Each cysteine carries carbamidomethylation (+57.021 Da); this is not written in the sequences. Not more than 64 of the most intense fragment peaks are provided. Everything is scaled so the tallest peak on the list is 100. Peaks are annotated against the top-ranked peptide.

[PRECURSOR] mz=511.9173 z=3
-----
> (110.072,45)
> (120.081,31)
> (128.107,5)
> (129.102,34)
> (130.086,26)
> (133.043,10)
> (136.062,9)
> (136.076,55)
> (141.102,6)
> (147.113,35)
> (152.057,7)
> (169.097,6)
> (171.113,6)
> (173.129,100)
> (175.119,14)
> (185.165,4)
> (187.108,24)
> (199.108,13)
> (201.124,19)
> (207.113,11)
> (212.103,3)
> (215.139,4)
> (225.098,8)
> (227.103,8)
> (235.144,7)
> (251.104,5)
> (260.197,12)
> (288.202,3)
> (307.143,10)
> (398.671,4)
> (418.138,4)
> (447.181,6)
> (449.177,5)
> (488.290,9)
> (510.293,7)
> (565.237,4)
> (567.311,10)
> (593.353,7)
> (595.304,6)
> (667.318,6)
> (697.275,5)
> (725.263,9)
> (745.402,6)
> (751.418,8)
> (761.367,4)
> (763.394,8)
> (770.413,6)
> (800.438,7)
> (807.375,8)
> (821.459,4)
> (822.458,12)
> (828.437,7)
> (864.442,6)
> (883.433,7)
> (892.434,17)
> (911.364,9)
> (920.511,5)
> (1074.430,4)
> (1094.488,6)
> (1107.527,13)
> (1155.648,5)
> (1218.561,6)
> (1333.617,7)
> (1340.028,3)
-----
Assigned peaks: 147.113 = y1, 260.197 = y2, 510.293 = y4, 883.433 = y7, 1107.527 = y9, 1333.617 = y11, 667.318 = y11++, 201.124 = b2, 129.102 = y1-H2O, 130.086 = y1-NH3, 1218.561 = y10-H2O, 173.129 = a2, 169.097 = internal-VS-H2O, 187.108 = internal-VS, 199.108 = internal-PE-CO, 225.098 = internal-SH, 227.103 = internal-PE, 251.104 = internal-SY, 565.237 = internal-PESHN, 725.263 = internal-PESHNC, 110.072 = imm. H, 133.043 = imm. C(cam), 136.076 = imm. Y
Candidate sequences:
#1 SLPESHNCVSYLK (0.99)
Mods: only the fixed ones
Monoisotopic mass: 1532.7293 Da
Precursor error: +0.5 ppm
Explained intensity: 60%
Observed mass: 1532.730 Da
Residues the ladder does not order: S1-L2, P3-E4, S5-H6, N7-V9, S10-Y11

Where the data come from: Species in the dataset: Spodoptera frugiperda and Trichoplusia ni. Recorded for this sample: strain: Sf21; material: cells; extract: tryptic peptides, high pH reversed-phase prefractionated; method: MaxQuant Andromeda peak list, HCD FTMS. The protease here was trypsin. Processing: isotope clusters collapsed and converted to charge 1; other peaks left as measured.